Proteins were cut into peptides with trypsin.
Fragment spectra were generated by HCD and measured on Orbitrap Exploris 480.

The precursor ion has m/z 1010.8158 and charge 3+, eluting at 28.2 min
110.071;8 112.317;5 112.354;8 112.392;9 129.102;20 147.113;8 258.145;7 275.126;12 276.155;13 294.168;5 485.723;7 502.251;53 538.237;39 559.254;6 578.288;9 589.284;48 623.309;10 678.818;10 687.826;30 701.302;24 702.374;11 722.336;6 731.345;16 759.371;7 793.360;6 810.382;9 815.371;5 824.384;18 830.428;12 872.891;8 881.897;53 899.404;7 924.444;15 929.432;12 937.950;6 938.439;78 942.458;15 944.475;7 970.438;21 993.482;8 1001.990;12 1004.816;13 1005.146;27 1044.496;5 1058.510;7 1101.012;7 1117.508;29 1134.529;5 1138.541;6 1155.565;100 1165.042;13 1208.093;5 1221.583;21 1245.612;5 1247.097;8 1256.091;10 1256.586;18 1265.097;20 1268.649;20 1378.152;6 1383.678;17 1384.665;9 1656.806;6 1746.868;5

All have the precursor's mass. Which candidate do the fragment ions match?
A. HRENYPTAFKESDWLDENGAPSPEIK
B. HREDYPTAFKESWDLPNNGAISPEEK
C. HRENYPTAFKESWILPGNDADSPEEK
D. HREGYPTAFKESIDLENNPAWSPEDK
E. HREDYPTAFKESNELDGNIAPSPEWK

HREDYPTAFKESWDLPNNGAISPEEK, candidate B. In terms of matched b and y ions, the counts are 3 for A, 34 for B, 9 for C, 3 for D and 15 for E.

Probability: 0.99
Fragment matches:
1155.565: y(11)
938.439: b(15)(2+)
502.251: y(4)
881.897: b(14)(2+)
589.284: y(5)
538.237: b(4)
687.826: b(11)(2+)
1117.508: b(9)
1005.146: precursor-NH3(3+)
701.302: b(5)
1221.583: b(21)(2+)
970.438: b(8)
1265.097: b(22)(2+)
1268.649: y(12)
129.102: y(1)-H2O
824.384: b(13)(2+)
1256.586: b(22)-NH3(2+)
1383.678: y(13)
731.345: b(12)(2+)
276.155: y(2)
1004.816: precursor-H2O(3+)
1165.042: b(20)(2+)
830.428: y(8)
929.432: b(15)-H2O(2+)
702.374: y(6)
678.818: b(11)-H2O(2+)
1256.091: b(22)-H2O(2+)
623.309: b(10)(2+)
578.288: y(11)(2+)
1247.097: y(22)(2+)
110.071: imm(H)
872.891: b(14)-H2O(2+)
147.113: y(1)
258.145: y(2)-H2O
944.475: y(9)
485.723: b(8)(2+)
899.404: b(7)
1058.510: y(10)
1101.012: b(18)(2+)
1138.541: y(11)-NH3
1656.806: y(15)
559.254: b(9)(2+)
1378.152: b(24)(2+)
722.336: b(12)-H2O(2+)
294.168: b(2)
1245.612: b(10)
815.371: b(13)-H2O(2+)